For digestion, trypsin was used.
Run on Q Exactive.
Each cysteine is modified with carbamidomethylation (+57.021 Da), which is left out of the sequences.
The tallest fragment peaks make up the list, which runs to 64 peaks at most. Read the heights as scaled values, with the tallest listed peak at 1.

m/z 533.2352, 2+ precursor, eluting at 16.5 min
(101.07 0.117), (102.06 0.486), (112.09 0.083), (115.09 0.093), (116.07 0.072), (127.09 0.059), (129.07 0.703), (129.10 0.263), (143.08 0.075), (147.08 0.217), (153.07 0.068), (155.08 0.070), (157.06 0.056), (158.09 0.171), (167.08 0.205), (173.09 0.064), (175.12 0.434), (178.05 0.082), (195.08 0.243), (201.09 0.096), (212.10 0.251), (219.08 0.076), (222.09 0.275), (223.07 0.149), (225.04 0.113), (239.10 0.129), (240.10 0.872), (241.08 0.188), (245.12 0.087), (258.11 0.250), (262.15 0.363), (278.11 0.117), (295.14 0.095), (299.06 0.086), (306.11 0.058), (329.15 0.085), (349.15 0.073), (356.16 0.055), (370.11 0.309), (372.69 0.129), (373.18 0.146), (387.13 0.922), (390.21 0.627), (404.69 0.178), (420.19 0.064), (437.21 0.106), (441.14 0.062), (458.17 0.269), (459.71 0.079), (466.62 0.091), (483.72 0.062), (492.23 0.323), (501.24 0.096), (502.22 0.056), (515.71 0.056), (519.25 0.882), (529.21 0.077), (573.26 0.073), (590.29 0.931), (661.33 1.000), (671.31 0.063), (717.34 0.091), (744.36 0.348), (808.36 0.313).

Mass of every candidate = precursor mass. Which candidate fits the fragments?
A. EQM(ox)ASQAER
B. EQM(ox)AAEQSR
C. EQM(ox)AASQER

The answer is B. Match counts for b and y ions: 6 for A, 9 for B and 7 for C.

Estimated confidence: near certain, 99%
Fragment assignments: 101.07 (Imm-Q); 102.06 (a1+); 112.09 (Imm-R-NH3); 115.09 (internal AA-CO); 143.08 (internal AA); 158.09 (y1-NH3+); 173.09 (internal AE-CO); 175.12 (y1+); 201.09 (internal AE); 219.08 (internal M(ox)A); 240.10 (b2-H2O+); 241.08 (b2-NH3+); 245.12 (y2-NH3+); 258.11 (b2+); 262.15 (y2+); 329.15 (internal AEQ); 372.69 (y7-CH4SO++); 373.18 (y3-NH3+); 387.13 (b3-H2O+); 390.21 (y3+); 404.69 (y7++); 458.17 (b4-H2O+); 459.71 (y8-H2O++); 501.24 (y4-H2O+); 502.22 (y4-NH3+); 519.25 (y4+); 529.21 (b5-H2O+); 573.26 (y5-NH3+); 590.29 (y5+); 661.33 (y6+); 744.36 (y7-CH4SO+); 808.36 (y7+)